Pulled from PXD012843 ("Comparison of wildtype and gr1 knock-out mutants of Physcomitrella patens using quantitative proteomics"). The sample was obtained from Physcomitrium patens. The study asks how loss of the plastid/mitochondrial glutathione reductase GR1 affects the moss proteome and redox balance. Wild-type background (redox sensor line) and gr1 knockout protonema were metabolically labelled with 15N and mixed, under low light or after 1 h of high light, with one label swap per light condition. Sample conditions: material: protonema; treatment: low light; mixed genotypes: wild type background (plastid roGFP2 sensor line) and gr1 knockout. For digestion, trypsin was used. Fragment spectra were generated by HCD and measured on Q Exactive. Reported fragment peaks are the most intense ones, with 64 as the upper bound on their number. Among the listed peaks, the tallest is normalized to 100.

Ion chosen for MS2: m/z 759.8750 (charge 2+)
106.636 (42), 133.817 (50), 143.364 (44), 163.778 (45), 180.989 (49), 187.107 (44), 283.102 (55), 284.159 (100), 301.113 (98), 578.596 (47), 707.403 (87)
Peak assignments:
187.11: y2 +PA
284.16: y3 +P
707.40: y7
301.11: b3 +EGN
283.10: b3-H2O
Best match: EGNLPDADPKPTPPA 80%
Precursor neutral mass: 1517.735 Da